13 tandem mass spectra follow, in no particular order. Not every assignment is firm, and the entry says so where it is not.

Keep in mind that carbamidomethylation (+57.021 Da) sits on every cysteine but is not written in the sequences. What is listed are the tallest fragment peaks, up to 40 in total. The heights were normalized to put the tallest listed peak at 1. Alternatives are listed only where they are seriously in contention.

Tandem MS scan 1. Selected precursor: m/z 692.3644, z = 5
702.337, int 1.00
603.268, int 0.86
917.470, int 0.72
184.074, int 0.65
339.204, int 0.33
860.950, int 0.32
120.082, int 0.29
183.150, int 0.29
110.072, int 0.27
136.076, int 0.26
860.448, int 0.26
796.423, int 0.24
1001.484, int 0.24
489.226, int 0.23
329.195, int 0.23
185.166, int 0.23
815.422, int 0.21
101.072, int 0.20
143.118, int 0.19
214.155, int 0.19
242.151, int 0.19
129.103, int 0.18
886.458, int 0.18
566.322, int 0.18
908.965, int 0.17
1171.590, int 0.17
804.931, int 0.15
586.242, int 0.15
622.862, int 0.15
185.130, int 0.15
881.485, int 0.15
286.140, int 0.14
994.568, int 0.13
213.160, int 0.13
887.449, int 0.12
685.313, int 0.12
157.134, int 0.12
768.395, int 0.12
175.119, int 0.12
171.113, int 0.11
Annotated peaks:
y1 +R	175.119
y3 +GP	329.195
y4 +C	489.226
y5 +N	603.268
y6 +V	702.337
y7 +I	815.422
y8 +A	886.458
y9 +D	1001.484
y11 +AV	1171.590
b2 +IV	213.160
b8	881.485
b9 +I	994.568
b10++ +H	566.322
b11++ +L	622.862
b14++ +MTD	796.423
b15++ +Q	860.448
b16++ +N	917.470
y5-NH3	586.242
y6-NH3	685.313
b16-NH3++	908.965
a2	185.166
internal VA-CO	143.118
internal IA-CO	157.134
internal VA	171.113
internal IA	185.130
internal IQ-CO	214.155
internal IQ	242.151
internal AVD	286.140
internal PIQ	339.204
Imm-Q	101.072
Imm-H	110.072
Imm-F	120.082
b15++ 13C	860.950
Call: IVAHAFEIIHLMTDQNPIQIAVDAIVNCGPR via the M+2 peak (confidence 95%)
Calculated monoisotopic mass: 3454.7854 Da
Protein match: Small ribosomal subunit protein uS7 (rps-5, Q7RVI1)
Neutral mass: 3456.786 Da (M+2 peak)

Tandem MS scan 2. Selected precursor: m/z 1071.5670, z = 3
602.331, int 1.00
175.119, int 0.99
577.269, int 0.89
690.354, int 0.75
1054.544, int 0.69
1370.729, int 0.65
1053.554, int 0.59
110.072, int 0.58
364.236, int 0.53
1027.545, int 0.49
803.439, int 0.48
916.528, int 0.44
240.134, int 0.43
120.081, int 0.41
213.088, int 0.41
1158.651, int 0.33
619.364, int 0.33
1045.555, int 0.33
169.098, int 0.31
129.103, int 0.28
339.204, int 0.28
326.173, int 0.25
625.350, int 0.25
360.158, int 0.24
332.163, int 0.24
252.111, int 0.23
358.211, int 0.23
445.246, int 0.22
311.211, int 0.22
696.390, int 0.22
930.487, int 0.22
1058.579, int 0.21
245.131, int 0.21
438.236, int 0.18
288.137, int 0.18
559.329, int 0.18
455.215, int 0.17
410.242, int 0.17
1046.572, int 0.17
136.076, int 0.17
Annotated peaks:
y1 +R	175.119
y5	577.269
y6 +I	690.354
y7 +L	803.439
y8 +L	916.528
y9 +E	1045.555
y10 +I	1158.651
y12 +PD	1370.729
b3 +ILH	364.236
b5 +NF	625.350
b6 +A	696.390
b8 +SF	930.487
b9 +K	1058.579
y9-H2O	1027.545
internal PA	169.098
internal PD	213.088
internal PAA	240.134
internal HN	252.111
internal PDI	326.173
internal PAAV	339.204
internal PAAVA	410.242
internal PDIE	455.215
Imm-H	110.072
Imm-F	120.081
Call: ILHNFASFKPAAVAVCNPDIELLISNSNR via the M+2 peak (confidence 85%)
Calculated monoisotopic mass: 3209.6656 Da
Protein match: Coatomer subunit gamma (NCU01992, Q7SFN9)
Neutral mass: 3211.679 Da (M+2 peak)

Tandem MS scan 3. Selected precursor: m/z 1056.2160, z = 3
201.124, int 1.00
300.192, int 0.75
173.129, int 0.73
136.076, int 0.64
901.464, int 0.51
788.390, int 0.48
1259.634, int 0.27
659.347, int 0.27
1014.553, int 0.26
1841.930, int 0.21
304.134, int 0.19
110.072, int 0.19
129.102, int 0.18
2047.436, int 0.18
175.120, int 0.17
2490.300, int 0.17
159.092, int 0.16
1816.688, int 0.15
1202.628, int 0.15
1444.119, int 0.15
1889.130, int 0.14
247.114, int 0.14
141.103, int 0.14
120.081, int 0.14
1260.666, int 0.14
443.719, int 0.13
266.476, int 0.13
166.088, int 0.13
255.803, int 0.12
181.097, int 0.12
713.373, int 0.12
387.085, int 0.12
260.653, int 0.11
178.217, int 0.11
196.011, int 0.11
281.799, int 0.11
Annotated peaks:
y1 +R	175.120
y5	659.347
y6 +E	788.390
y7 +L	901.464
y8 +L	1014.553
y10 +ST	1202.628
y11 +G	1259.634
b2 +SL	201.124
b3 +V	300.192
a2	173.129
internal VM(ox)G	304.134
Imm-H	110.072
Imm-Y	136.076
Call: SLVVM(ox)GVADAVHIATYYVGSTLLEQLNER via the M+2 peak (confidence 90%)
Calculated monoisotopic mass: 3163.6224 Da
Protein match: KH domain RNA binding protein (NCU09237, Q7SCU3)
Neutral mass: 3165.626 Da (M+2 peak)

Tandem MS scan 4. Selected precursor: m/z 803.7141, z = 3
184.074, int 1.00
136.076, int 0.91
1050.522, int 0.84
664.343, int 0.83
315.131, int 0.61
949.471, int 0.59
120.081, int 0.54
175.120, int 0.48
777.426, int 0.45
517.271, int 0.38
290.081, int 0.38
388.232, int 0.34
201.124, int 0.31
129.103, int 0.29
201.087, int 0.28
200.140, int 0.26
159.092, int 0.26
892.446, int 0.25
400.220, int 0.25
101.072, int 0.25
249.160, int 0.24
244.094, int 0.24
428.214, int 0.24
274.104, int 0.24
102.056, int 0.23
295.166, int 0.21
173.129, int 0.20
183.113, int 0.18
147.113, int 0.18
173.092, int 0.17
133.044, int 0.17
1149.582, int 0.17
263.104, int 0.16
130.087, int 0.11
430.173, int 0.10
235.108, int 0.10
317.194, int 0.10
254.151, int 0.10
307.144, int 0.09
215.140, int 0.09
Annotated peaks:
y1 +R	175.120
y3 +AA	317.194
y4 +A	388.232
y5 +E	517.271
y6 +F	664.343
y7 +L	777.426
y8 +D	892.446
y9 +G	949.471
y10 +T	1050.522
y11 +V	1149.582
b2 +AE	201.087
b3 +N	315.131
b4 +I	428.214
a2	173.092
a4	400.220
internal VT-CO	173.129
internal VT-H2O	183.113
internal VT	201.124
internal EN	244.094
internal TGD	274.104
internal CE	290.081
internal WDQ	430.173
Imm-Q	101.072
Imm-E	102.056
Imm-F	120.081
Imm-C(cam)	133.044
Imm-W	159.092
Call: AENIWDQICEVTGDLFEAAAR via the M+1 peak (confidence 98%)
Calculated monoisotopic mass: 2407.1114 Da
Protein match: Tubulin-tyrosine ligase (NCU04743, Q7S6G3)
Neutral mass: 2408.120 Da (M+1 peak)

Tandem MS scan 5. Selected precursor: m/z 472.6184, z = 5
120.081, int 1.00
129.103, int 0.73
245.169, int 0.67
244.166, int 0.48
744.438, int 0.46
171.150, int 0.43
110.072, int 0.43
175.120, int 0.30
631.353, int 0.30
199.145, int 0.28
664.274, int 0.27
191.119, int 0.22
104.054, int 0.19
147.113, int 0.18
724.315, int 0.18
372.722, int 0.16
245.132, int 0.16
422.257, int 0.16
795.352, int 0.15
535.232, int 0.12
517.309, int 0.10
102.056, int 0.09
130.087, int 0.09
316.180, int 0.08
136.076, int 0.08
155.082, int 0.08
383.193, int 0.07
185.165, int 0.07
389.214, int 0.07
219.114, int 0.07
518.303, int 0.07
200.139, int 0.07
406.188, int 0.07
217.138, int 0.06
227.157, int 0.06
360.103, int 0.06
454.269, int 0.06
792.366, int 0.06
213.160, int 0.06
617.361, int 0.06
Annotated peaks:
y1 +R	175.120
y3 +CA	406.188
y4 +E	535.232
y5 +E	664.274
y6 +K	792.366
Imm-E	102.056
Imm-M	104.054
Imm-H	110.072
Imm-F	120.081
Call: MGSHVVLHGADFDEAKEECAR via the M+1 peak (confidence 90%)
Calculated monoisotopic mass: 2357.0529 Da
Protein match: Threonine dehydratase (NCU02450, V5IKK2)
Neutral mass: 2358.056 Da (M+1 peak)

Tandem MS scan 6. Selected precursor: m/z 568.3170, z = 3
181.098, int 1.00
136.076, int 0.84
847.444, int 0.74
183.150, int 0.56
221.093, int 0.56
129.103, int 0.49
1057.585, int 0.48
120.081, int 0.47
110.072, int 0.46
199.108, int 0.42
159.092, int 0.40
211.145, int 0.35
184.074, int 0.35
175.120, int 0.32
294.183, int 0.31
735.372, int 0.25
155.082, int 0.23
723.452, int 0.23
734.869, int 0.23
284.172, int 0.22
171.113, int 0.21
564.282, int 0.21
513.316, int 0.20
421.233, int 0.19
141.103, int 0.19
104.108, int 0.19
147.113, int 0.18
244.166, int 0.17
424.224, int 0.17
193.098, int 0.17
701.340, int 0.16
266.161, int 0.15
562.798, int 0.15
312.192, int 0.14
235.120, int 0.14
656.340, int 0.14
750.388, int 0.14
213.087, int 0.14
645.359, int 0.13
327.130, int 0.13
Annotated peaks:
y1 +K	147.113
y2 +H	284.172
y3 +H	421.233
y6 +SEL	750.388
y7 +P	847.444
y7++	424.224
y9 +PL	1057.585
b2 +YG	221.093
b6	645.359
y1-H2O	129.103
y2-H2O	266.161
a2	193.098
internal LPT-H2O	294.183
internal LPT	312.192
internal PSELH	564.282
internal PSELHH	701.340
Imm-H	110.072
Imm-Y	136.076
Call: YGLPTLPLPSELHHK via the M+1 peak (confidence 99%)
Calculated monoisotopic mass: 1700.9250 Da
Protein match: Small ribosomal subunit protein uS7m (rsm7, Q7S6M9)
Neutral mass: 1701.929 Da (M+1 peak)

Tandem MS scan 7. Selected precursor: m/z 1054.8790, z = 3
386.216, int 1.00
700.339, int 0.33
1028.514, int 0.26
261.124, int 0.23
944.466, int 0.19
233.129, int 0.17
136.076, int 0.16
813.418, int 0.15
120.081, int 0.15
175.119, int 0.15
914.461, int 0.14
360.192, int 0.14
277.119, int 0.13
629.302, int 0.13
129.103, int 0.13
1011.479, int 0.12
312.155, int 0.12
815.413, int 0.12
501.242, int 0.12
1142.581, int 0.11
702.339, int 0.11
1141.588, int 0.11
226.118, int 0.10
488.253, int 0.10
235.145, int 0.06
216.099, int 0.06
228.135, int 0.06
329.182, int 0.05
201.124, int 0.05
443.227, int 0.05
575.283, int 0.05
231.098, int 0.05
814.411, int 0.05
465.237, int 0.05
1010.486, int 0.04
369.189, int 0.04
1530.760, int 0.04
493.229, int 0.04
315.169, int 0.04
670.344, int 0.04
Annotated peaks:
y1 +R	175.119
y3 +PN	386.216
y4 +D	501.242
y5 +Q	629.302
y6 +A	700.339
y7 +I	813.418
y8 +T	914.461
y9 +N	1028.514
y10 +L	1141.588
b7	702.339
b8 +L	815.413
b9 +E	944.466
y3-NH3	369.189
y9-H2O	1010.486
y9-NH3	1011.479
internal SI	201.124
internal TN	216.099
internal VQ	228.135
internal PY-CO	233.129
internal PY	261.124
internal FE	277.119
internal QSI	329.182
internal PYV	360.192
internal PYVQ	488.253
internal PYVQS	575.283
Imm-F	120.081
Imm-Y	136.076
Call: GSDKTNVLEPYVQSIFELLNTIAQDPNR via the M+1 peak (confidence 90%)
Calculated monoisotopic mass: 3160.6041 Da
Protein match: Importin-95 (NCU02011, Q7SFM1)
Neutral mass: 3161.615 Da (M+1 peak)

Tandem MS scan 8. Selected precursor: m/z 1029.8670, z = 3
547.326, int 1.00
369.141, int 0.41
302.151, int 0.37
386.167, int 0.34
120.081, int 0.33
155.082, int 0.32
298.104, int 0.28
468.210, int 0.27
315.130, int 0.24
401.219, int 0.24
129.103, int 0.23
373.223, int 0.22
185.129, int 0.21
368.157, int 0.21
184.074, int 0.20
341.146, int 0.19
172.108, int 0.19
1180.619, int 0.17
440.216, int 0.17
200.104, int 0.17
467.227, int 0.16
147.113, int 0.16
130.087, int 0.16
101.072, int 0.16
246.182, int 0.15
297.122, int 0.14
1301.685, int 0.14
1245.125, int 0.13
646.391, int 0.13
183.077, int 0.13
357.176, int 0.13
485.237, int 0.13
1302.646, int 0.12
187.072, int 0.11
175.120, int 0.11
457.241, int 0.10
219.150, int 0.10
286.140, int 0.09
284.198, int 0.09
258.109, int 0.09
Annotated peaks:
y1 +K	147.113
y2 +V	246.182
y5 +PGF	547.326
y6 +V	646.391
y21++	1180.619
y22++ +E	1245.125
y23++ +L	1301.685
b2 +QA	200.104
b3 +D	315.130
b4 +A	386.167
b5 +V	485.237
y1-H2O	129.103
y1-NH3	130.087
b2-NH3	183.077
b3-H2O	297.122
b3-NH3	298.104
b4-H2O	368.157
b4-NH3	369.141
b5-H2O	467.227
b5-NH3	468.210
a1	101.072
a2	172.108
a5	457.241
internal PG	155.082
internal AD	187.072
internal ADA	258.109
internal AVL	284.198
internal DAV	286.140
internal PGF	302.151
internal ADAV	357.176
internal VPGF	401.219
Imm-F	120.081
Call: QADAVLEGELEDKLDRIDVMAEVPGFVK via the M+1 peak (confidence 90%)
Calculated monoisotopic mass: 3085.5642 Da
Protein match: Ceramide-binding protein svf-1 (svf-1, Q7RX39)
Neutral mass: 3086.579 Da (M+1 peak)

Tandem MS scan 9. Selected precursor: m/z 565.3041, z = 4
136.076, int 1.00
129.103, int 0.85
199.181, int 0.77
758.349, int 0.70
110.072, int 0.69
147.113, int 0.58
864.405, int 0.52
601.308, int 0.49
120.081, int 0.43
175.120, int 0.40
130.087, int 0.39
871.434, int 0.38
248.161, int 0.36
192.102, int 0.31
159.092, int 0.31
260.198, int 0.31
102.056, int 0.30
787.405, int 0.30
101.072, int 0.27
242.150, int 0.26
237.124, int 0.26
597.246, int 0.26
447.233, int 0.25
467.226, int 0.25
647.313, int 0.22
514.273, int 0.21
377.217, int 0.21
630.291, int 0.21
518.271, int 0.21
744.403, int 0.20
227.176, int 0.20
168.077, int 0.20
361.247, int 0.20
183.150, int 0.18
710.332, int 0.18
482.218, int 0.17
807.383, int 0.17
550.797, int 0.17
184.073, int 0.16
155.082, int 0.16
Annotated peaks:
y1 +R	175.120
y3 +TT	377.217
y4 +H	514.273
y5 +S	601.308
y7 +SV	787.405
b2 +LL	227.176
a2	199.181
Imm-E	102.056
Imm-H	110.072
Imm-F	120.081
Call: LLFERHPDTFTLSVSHTTR via the M+1 peak (confidence 90%)
Calculated monoisotopic mass: 2256.1651 Da
Protein match: guanylate kinase (NCU06300, Q7SAD0)
Neutral mass: 2257.187 Da (M+1 peak)

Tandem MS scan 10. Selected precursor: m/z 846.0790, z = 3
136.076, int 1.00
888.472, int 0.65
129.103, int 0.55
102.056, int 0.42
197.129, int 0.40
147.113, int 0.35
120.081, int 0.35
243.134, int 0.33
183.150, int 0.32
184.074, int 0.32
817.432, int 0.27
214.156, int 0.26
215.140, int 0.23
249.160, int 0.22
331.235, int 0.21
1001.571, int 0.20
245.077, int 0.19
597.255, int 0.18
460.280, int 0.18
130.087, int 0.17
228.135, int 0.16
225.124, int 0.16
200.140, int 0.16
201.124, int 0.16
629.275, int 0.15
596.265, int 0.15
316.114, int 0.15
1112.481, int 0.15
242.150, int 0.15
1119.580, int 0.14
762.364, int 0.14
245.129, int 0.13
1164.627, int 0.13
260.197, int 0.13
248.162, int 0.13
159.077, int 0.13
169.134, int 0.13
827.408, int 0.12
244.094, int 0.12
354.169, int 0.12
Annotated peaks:
y1 +K	147.113
y2 +L	260.197
y3 +A	331.235
y4 +E	460.280
y7 +DEI	817.432
y8 +A	888.472
y9 +L	1001.571
y10 +Y	1164.627
b2 +QL	242.150
y1-H2O	129.103
y1-NH3	130.087
b2-NH3	225.124
b3-NH3	354.169
b5-H2O	596.265
b5-NH3	597.255
b9-NH3	1112.481
a2	214.156
internal LE-CO	215.140
internal LE	243.134
internal EN	244.094
internal DE	245.077
internal ADE	316.114
Imm-E	102.056
Imm-Y	136.076
Call: QLENEKEEELEYLADEIEALK via the M+1 peak (confidence 55%); else Q(deam)LENEKEEELEYLADEIEALK (confidence 15%); else QLEN(deam)EKEEELEYLADEIEALK (confidence 15%)
The extra dalton could be deamidation or an isotope peak.
Protein match: Fatty acid synthase subunit alpha (cel-1, V5IMT9)
Neutral mass: 2535.215 Da (M+1 peak)

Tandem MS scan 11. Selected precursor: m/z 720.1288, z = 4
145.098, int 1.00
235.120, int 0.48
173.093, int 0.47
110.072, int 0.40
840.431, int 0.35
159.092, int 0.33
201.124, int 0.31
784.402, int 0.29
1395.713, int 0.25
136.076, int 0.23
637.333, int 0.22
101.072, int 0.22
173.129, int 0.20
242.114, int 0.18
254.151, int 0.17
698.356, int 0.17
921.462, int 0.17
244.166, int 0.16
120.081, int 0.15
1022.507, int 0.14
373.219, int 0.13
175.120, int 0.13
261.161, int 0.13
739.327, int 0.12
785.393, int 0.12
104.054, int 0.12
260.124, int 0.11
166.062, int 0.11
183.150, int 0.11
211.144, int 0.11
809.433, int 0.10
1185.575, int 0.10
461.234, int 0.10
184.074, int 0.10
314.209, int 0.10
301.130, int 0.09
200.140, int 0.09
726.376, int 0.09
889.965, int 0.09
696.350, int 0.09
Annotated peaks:
y1 +R	175.120
y3 +PT	373.219
y5 +TY	637.333
y6 +F	784.402
y7 +H	921.462
y7++	461.234
y8 +T	1022.507
y9 +Y	1185.575
y11 +PL	1395.713
y11++	698.356
b2 +TA	173.093
b3 +S	260.124
b3-H2O	242.114
a2	145.098
internal SL-CO	173.129
internal LP-CO	183.150
internal SL	201.124
internal LP	211.144
internal PH	235.120
internal HY	301.130
internal SLL	314.209
internal PHYALN	696.350
Imm-H	110.072
Imm-F	120.081
Imm-Y	136.076
Imm-W	159.092
Call: TASLLWPHYALNLPLYTHFTYPTR via the M+2 peak (confidence 80%); else TASLLWPHYALN(deam)LPLYTHFTYPTR via the M+1 peak (confidence 10%)
The extra dalton could be deamidation or an isotope peak.
Protein match: Cell wall biogenesis protein phosphatase Ssd1 (gul-1, Q1K842)
Neutral mass: 2876.486 Da (M+2 peak)

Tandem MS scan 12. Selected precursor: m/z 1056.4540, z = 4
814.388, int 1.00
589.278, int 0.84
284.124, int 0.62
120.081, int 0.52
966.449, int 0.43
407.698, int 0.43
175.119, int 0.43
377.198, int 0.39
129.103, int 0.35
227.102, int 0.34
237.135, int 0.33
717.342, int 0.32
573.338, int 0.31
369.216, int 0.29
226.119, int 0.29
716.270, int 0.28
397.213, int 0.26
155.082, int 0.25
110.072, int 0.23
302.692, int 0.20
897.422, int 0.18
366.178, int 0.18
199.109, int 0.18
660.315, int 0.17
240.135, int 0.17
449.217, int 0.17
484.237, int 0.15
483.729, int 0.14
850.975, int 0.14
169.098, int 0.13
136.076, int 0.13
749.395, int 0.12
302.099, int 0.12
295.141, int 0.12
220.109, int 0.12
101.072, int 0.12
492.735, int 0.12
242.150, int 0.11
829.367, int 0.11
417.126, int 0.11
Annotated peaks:
y1 +R	175.119
y3 +MA	377.198
y5 +PD	589.278
y5++	295.141
y6 +A	660.315
y7 +G	717.342
y8 +P	814.388
y8++	407.698
b7	716.270
b8 +I	829.367
y9-H3PO4	897.422
y9-H3PO4++	449.217
y10-H3PO4++	492.735
internal PG	155.082
internal AP	169.098
internal PE-CO	199.109
internal PGA	226.119
internal PE	227.102
internal IQ	242.150
internal PEG	284.124
internal ADD	302.099
internal DDEG	417.126
Imm-Q	101.072
Imm-H	110.072
Imm-F	120.081
Call: IADDEGDIQMGDDDLQFNVADHSEIPEGLST(ph)PGAPDMAR via the M+1 peak (confidence 90%)
Calculated monoisotopic mass: 4220.7828 Da
Protein match: Double-strand-break repair protein rad21 (NCU03291, Q7SDW4)
Neutral mass: 4221.787 Da (M+1 peak)

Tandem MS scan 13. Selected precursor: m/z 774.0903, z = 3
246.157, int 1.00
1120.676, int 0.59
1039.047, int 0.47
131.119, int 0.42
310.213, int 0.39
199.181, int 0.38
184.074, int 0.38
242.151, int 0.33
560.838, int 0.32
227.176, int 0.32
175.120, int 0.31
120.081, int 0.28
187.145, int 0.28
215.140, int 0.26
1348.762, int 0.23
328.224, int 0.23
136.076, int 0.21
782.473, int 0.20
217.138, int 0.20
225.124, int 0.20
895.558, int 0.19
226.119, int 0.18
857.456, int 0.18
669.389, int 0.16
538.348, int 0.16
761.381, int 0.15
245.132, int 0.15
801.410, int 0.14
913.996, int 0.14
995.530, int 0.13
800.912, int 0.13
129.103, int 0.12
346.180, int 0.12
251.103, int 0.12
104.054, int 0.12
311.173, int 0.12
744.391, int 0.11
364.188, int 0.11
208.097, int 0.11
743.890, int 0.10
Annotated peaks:
y1 +R	175.120
y4 +HII	538.348
y5 +M	669.389
y6 +L	782.473
y7 +L	895.558
y9 +PQ	1120.676
y9++	560.838
y11 +PM	1348.762
b2 +IL	227.176
b3 +T	328.224
y18-NH3++	1039.047
b3-H2O	310.213
a2	199.181
internal LT-CO	187.145
internal LT	215.140
internal IM-CO	217.138
internal PQ	226.119
internal QL	242.151
internal IM	245.132
internal TIM	346.180
Imm-M	104.054
Call: ILTIMLN(deam)GDPMPQLLMHIIR (confidence 85%)
Calculated monoisotopic mass: 2319.2517 Da
Protein match: Coatomer subunit beta (NCU04404, Q7RZ70)
Neutral mass: 2319.249 Da

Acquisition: Organism of origin: Neurospora crassa. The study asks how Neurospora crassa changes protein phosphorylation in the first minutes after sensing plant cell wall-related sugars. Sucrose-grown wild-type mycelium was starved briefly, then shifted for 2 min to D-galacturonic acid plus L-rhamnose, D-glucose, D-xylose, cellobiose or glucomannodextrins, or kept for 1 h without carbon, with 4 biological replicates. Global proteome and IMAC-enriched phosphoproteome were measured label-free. Digestion enzyme: trypsin. Measurements were performed with Q Exactive as the instrument.